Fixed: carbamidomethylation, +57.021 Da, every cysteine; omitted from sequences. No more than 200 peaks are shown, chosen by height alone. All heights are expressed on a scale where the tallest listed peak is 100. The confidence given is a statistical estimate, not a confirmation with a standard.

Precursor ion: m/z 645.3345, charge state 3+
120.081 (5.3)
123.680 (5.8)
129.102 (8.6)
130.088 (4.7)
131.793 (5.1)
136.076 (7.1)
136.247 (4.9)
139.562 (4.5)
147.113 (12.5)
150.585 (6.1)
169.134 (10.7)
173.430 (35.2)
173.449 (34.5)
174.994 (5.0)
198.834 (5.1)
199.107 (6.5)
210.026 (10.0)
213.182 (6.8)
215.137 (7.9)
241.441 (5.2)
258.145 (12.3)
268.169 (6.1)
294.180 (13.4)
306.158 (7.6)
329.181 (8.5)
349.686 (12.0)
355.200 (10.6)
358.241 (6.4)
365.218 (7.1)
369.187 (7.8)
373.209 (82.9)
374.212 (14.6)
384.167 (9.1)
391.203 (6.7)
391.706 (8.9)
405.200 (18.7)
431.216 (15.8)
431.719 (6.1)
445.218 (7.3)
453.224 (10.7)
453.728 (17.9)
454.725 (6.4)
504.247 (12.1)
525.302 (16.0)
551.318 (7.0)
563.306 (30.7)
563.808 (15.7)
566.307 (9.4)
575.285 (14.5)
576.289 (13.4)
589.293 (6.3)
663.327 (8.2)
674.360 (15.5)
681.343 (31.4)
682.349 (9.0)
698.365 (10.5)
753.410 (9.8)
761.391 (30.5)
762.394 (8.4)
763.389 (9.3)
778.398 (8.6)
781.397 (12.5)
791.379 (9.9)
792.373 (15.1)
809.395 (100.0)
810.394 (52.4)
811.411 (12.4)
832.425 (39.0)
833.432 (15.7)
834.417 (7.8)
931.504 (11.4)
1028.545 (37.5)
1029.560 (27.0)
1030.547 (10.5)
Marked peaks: y1 +K = 147.113 | y3 +PE = 373.209 | y4 +M = 504.247 | y5 +A = 575.285 | y6 +V = 674.360 | y7 +S = 761.391 | y8 +A = 832.425 | y9 +V = 931.504 | y10 +P = 1028.545 | y11^2 +P = 563.306 | b3 +PAH = 306.158 | b4 +F = 453.224 | b5 +L = 566.307 | b6 +D = 681.343 | b7 +Q = 809.395 | b7^2 = 405.200 | b8^2 +P = 453.728 | b15^2 = 781.397 | y1-18 = 129.102 | y1-17 = 130.088 | y2-18 = 258.145 | y3-18 = 355.200 | b6-18 = 663.327 | b7-18 = 791.379 | b7-17 = 792.373 | b8-17^2 = 445.218 | internal PVA = 268.169 | internal PPV = 294.180 | internal ASVA = 329.181 | internal PPVA = 365.218 | internal PVASVA = 525.302 | internal PPVASV = 551.318 | F immonium = 120.081 | y3 isotope = 374.212 | y11^2 isotope = 563.808 | b6 isotope = 682.349 | y7 isotope = 762.394 | b7 isotope = 810.394 | y8 isotope = 833.432
Suggested sequence: PAHFLDQPPVASVAMPEK
Assignment confidence: 99%
Chemical formula: C88H136N22O25S | Calculated monoisotopic mass: 1932.9768 Da | Intensity explained: 68% | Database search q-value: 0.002 | From protein: C2 domain-containing protein 3 (C2cd3, Q52KB6) | Residues: 963-980 | Taxon: Mus musculus | Measured neutral mass: 1932.982 Da | Order not shown by the fragments: P1-H3, P16-E17

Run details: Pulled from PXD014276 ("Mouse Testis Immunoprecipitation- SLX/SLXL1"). Species sampled: Mus musculus. Immunoprecipitation of SLX/SLXL1 from mouse testis lysate followed by mass spectrometry. Testes from wild type, Slx knockout, Slxl1 knockout and double knockout males were compared to identify interacting proteins. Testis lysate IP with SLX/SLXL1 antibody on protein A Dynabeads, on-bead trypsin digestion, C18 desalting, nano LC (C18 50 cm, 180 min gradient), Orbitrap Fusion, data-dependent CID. Recorded for this sample: material: testis lysate; treatment: SLX/SLXL1 antibody immunoprecipitation. Protease used: trypsin. Peptide fragmentation: HCD.